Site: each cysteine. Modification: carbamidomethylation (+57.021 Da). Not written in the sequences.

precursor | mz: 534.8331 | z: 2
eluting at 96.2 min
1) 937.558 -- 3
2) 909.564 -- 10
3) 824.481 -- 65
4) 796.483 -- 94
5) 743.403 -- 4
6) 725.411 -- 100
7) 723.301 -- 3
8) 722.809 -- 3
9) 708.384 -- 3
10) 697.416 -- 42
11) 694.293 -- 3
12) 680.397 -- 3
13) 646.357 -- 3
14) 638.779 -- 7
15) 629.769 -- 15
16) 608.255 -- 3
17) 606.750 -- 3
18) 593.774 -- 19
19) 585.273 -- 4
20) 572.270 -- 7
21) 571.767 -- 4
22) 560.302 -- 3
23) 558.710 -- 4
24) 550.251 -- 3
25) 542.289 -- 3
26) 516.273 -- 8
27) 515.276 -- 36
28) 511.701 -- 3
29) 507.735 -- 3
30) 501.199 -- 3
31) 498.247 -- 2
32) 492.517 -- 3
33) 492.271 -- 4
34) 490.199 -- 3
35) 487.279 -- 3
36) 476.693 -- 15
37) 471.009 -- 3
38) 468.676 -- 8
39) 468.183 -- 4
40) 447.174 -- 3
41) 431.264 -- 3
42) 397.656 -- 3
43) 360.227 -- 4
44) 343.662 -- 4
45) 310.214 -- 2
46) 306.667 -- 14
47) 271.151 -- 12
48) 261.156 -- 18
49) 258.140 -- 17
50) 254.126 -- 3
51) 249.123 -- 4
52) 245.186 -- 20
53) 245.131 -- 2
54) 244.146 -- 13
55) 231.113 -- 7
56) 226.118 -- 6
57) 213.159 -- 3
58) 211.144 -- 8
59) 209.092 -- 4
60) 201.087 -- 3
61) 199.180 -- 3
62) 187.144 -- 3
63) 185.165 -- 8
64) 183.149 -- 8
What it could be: {"RNPFPLVLL": "very strong, 98%"}
PTMs: none; Molecular formula: C52H85N13O11; Explained intensity: 66%; Cleavages seen: 6 of 8; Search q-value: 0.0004; Residues whose order the peaks leave open: R1-N2, P3-F4
Assigned peaks:
y_2: 245.186
b_2: 271.151
b_4: 515.276
b_4 2+: 258.140
b_5 2+: 306.667
b_6: 725.411
b_7: 824.481
b_8: 937.558
b_2-NH3: 254.126
b_4-NH3: 498.247
b_6-NH3: 708.384
a_4: 487.279
a_6: 697.416
a_7: 796.483
a_8: 909.564
int(PL-CO): 183.149
int(LV-CO): 185.165
int(PL): 211.144
int(LV): 213.159
int(PLV): 310.214

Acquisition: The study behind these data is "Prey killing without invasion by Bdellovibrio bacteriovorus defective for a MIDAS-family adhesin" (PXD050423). The protein sample was treated with trypsin for digestion. Mass spectrometer: Q Exactive. Fragmentation method: HCD.